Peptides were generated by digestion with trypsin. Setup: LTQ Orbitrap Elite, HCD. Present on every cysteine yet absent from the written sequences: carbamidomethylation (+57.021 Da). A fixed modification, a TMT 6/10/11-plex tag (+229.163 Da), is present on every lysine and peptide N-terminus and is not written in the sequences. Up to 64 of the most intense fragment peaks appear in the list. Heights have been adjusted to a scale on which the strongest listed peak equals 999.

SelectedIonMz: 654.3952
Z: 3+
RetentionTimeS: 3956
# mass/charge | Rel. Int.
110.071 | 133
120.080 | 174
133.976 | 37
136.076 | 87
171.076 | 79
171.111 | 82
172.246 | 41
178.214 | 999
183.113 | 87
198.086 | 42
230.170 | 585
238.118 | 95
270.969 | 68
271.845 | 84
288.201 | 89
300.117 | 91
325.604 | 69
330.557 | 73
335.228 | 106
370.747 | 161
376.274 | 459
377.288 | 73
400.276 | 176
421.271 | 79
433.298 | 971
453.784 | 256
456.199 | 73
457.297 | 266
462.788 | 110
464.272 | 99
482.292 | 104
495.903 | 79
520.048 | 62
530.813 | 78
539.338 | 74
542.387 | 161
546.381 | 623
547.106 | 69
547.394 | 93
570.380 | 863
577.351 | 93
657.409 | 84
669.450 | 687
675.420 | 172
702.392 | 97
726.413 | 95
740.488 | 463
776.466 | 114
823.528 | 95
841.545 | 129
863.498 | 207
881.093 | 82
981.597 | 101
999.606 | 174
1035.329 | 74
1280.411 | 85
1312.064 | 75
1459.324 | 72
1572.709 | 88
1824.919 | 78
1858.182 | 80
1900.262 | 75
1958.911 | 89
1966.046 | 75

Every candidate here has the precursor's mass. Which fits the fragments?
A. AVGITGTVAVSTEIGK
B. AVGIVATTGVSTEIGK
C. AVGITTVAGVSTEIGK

B, sequence AVGIVATTGVSTEIGK. Totals of matched b and y ions: 10 for A, 13 for B and 10 for C.

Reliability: 99%
Identified fragments:
171.111 → internal GI
230.170 → intact tag
376.274 → y1+
400.276 → b2+
433.298 → y2+
457.297 → b3+
542.387 → a4+
546.381 → y3+
570.380 → b4+
657.409 → y4-H2O+
669.450 → b5+
675.420 → y4+
740.488 → b6+
776.466 → y5+
823.528 → b7-H2O+
841.545 → b7+
863.498 → y6+
981.597 → b9-H2O+
999.606 → b9+